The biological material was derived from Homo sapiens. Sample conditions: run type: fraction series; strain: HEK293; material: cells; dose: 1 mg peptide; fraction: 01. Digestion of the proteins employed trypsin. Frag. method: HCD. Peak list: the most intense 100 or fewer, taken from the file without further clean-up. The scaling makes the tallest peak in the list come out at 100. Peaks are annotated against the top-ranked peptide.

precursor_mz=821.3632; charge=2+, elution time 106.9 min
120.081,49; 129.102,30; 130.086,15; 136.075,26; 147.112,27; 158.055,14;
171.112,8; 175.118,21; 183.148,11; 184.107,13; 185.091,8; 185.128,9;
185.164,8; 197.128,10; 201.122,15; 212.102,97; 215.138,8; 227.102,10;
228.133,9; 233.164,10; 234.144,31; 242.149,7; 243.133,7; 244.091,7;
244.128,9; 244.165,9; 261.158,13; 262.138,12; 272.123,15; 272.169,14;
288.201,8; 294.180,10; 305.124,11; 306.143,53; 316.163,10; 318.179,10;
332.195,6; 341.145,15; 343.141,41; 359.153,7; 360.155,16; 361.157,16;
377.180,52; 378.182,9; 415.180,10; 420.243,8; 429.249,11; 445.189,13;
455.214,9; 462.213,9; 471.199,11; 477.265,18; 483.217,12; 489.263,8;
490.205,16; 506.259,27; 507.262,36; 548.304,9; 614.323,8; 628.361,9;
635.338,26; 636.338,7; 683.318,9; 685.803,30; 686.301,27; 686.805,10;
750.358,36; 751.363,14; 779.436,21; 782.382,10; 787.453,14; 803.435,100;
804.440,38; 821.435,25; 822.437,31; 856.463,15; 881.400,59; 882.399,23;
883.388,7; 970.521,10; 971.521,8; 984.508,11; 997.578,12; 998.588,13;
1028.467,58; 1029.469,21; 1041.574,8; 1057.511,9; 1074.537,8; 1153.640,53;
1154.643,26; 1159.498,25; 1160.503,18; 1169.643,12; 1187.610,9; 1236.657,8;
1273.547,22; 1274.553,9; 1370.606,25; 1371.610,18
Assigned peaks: 120.081 is imm. F, 129.102 is y1-18, 130.086 is y1-17, 147.112 is y1, 234.144 is y2, 244.128 is a2, 272.123 is b2, 343.141 is int(PNM), 420.243 is y4, 477.265 is y5, 483.217 is b4, 548.304 is y6, 635.338 is y7, 636.338 is y7 isotope, 685.803 is y13^2, 686.301 is y13^2 isotope, 686.805 is y13^2 2nd isotope, 750.358 is y8, 751.363 is y8 isotope, 881.400 is y9, 882.399 is y9 isotope, 1028.467 is y10, 1029.469 is y10 isotope, 1159.498 is y11, 1160.503 is y11 isotope, 1273.547 is y12, 1274.553 is y12 isotope, 1370.606 is y13, 1371.610 is y13 isotope
Call: (carb)-DIPNMFMDSAGSVSK
Probability correct: 99%
Other candidates: n/a
Mods: carbamylation on the N-terminus
Chemical formula: C68H108N18O25S2
Calculated mass: 1640.7174 Da
Bonds covered: 12 of 14
Source protein: Erlin-2 (ERLIN2, O94905)
Protein's organism: Homo sapiens
Stretches of unproven order: D1-I2, S12-V13